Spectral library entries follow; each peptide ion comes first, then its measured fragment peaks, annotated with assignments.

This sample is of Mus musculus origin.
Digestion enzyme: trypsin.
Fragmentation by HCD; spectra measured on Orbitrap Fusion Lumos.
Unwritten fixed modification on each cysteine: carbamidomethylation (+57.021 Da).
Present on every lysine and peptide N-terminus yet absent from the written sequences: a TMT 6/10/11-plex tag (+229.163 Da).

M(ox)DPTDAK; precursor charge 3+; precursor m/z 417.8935
> 135.060 <3>
> 136.076 <5>
> 143.110 <5>
> 153.102 <3>
> 159.076 <6>
> 171.113 <6>
> 178.203 <23>
> 191.618 <6>
> 195.113 <9>
> 223.108 <5>
> 230.170 <40> "cleaved tag"
> 246.620 <3>
> 281.663 <5>
> 285.213 <6>
> 290.668 <15>
> 313.207 <7>
> 322.176 <3>
> 322.667 <7>
> 326.186 <4>
> 330.234 <5>
> 339.177 <3>
> 356.249 <8>
> 376.276 <63> "y1"
> 376.294 <3>
> 377.205 <12> "b1"
> 428.234 <100> "b2-CH4SO"
> 433.297 <7>
> 447.313 <51> "y2"
> 477.323 <9>
> 492.232 <63> "b2"
> 525.287 <4> "b3-CH4SO"
> 538.249 <3>
> 562.339 <40> "y3"
> 576.391 <4>
> 589.284 <5> "b3"
> 598.339 <3>
> 608.323 <5>
> 672.322 <4> "b4-H2O"
> 673.371 <4>
> 741.361 <5> "b5-CH4SO"
P(correct): 99%

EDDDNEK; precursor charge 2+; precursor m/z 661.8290
> 156.284 <8>
> 178.199 <63>
> 178.205 <100>
> 184.108 <6>
> 188.828 <6>
> 201.172 <6>
> 225.877 <6>
> 229.654 <7>
> 230.170 <43> "cleaved tag"
> 244.616 <7>
> 273.947 <6>
> 296.544 <7>
> 322.190 <7>
> 327.334 <7>
> 334.321 <7>
> 359.213 <9> "b1"
> 376.276 <27> "y1"
> 436.805 <7>
> 465.342 <8>
> 474.239 <14> "b2"
> 501.576 <7>
> 589.265 <29> "b3"
> 619.360 <25> "y3"
> 652.824 <10> "precursor-H2O^2+"
> 653.315 <10> "precursor-NH3^2+"
> 704.293 <31> "b4"
> 734.385 <18> "y4"
> 818.334 <10> "b5"
> 842.887 <7>
> 849.414 <17> "y5"
> 919.379 <9> "a6"
> 926.488 <9>
> 947.377 <13> "b6"
> 964.444 <11> "y6"
> 1093.482 <15>
> 1150.508 <18>
> 1161.268 <8>
> 1164.522 <45>
> 1167.528 <36>
> 1168.527 <51>
P(correct): 99%

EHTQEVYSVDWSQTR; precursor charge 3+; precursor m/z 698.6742
> 136.076 <24> "imm Y"
> 159.092 <16> "imm W"
> 178.203 <26>
> 230.170 <19> "cleaved tag"
> 290.158 <14> "b3-H2O^2+"
> 329.171 <16>
> 341.180 <15>
> 354.187 <33> "b4-H2O^2+"
> 359.213 <15> "b1"
> 363.193 <37> "b4^2+"
> 400.682 <76>
> 401.183 <79> "internal VDW"
> 413.717 <17>
> 418.709 <16> "b5-H2O^2+"
> 427.714 <100> "b5^2+"
> 433.297 <27>
> 477.248 <16> "b6^2+"
> 479.724 <17>
> 480.225 <35>
> 491.257 <14> "y4"
> 494.223 <26>
> 496.272 <33> "b2"
> 548.270 <14>
> 579.309 <14> "b3-H2O"
> 597.320 <23> "b3"
> 621.345 <19>
> 635.356 <15>
> 677.337 <76> "y5"
> 722.389 <24>
> 725.378 <15> "b4"
> 750.388 <31>
> 792.364 <48> "y6"
> 800.356 <26>
> 801.358 <28>
> 854.420 <37> "b5"
> 879.430 <29>
> 891.432 <27> "y7"
> 978.464 <66> "y8"
> 1141.527 <77> "y9"
> 1240.597 <14> "y10"
P(correct): 99%

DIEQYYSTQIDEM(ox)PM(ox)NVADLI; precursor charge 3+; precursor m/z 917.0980
> 136.076 <64> "imm Y"
> 171.076 <5>
> 178.201 <15>
> 201.123 <11> "internal ID-CO"
> 229.118 <5> "internal ID"
> 230.113 <6> "internal TQ"
> 245.095 <16> "internal M(ox)P"
> 245.186 <9> "y2"
> 295.140 <6>
> 331.143 <5>
> 345.197 <12> "b1"
> 359.138 <21> "internal PM(ox)N"
> 394.208 <5>
> 430.212 <12>
> 430.286 <5> "a2"
> 458.207 <18> "internal PM(ox)NV"
> 458.281 <13> "b2"
> 559.328 <4> "a3"
> 580.272 <6>
> 587.324 <34> "b3"
> 604.351 <6>
> 644.271 <18> "internal PM(ox)NVAD"
> 687.388 <11> "a4"
> 715.382 <99> "b4"
> 850.451 <20> "a5"
> 878.445 <100> "b5"
> 1013.514 <8> "a6"
> 1041.509 <43> "b6"
> 1110.530 <10> "b7-H2O"
> 1128.540 <16> "b7"
> 1211.577 <9> "b8-H2O"
> 1229.591 <6> "b8"
> 1230.590 <7> "b8 iso1"
> 1246.615 <4>
> 1339.638 <5> "b9-H2O"
> 1357.647 <12> "b9"
> 1470.731 <4> "b10"
> 1585.759 <5> "b11"
> 1586.758 <6> "b11 iso1"
> 1715.803 <7>
P(correct): 99%

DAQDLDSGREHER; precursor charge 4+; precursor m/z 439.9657
> 135.174 <5>
> 141.513 <5>
> 147.520 <5>
> 148.004 <7>
> 148.011 <8>
> 148.020 <5>
> 158.079 <5>
> 161.787 <5>
> 162.247 <5>
> 164.774 <5>
> 173.088 <6>
> 174.637 <6>
> 175.119 <24> "y1"
> 178.202 <100>
> 193.728 <7>
> 201.123 <11>
> 204.010 <8>
> 227.759 <6>
> 230.170 <12> "cleaved tag"
> 236.220 <7>
> 304.162 <7> "y2"
> 345.197 <26> "b1"
> 388.240 <21> "a2"
> 392.198 <7> "y6^2+"
> 416.234 <45> "b2"
> 421.077 <8>
> 427.198 <8> "y7-NH3^2+"
> 433.261 <45>
> 435.713 <49> "y7^2+"
> 451.709 <8>
> 493.227 <33> "y8^2+"
> 544.293 <15> "b3"
> 570.262 <11> "y4"
> 570.311 <9>
> 642.292 <18> "b4-NH3"
> 659.320 <46> "b4"
> 811.338 <11>
> 1097.359 <9>
> 1121.263 <10>
> 1168.603 <8>
P(correct): 99%

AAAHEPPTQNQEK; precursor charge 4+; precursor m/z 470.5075
> 178.203 <100>
> 209.103 <7> "internal AH"
> 230.114 <4> "internal TQ"
> 230.170 <20> "cleaved tag"
> 268.166 <5>
> 276.676 <5>
> 278.150 <9>
> 290.674 <12> "b4^2+"
> 308.172 <7>
> 355.195 <22> "b5^2+"
> 356.183 <3>
> 372.245 <9> "b2"
> 376.276 <44> "y1"
> 394.715 <4> "b6-H2O^2+"
> 403.221 <3>
> 403.722 <65> "b6^2+"
> 421.256 <11>
> 441.246 <3>
> 443.282 <28> "b3"
> 449.660 <3>
> 487.309 <9> "y2-H2O"
> 493.766 <6> "b8-H2O^2+"
> 500.258 <3>
> 502.485 <3>
> 505.319 <15> "y2"
> 520.324 <12>
> 552.345 <7> "a4"
> 580.341 <16> "b4"
> 584.278 <5>
> 601.306 <13>
> 616.351 <10> "y3-NH3"
> 633.378 <3> "y3"
> 672.339 <5>
> 681.389 <8> "a5"
> 709.383 <38> "b5"
> 743.380 <5>
> 894.002 <3>
> 1498.532 <3>
> 1535.162 <3>
> 1612.273 <3>
P(correct): 99%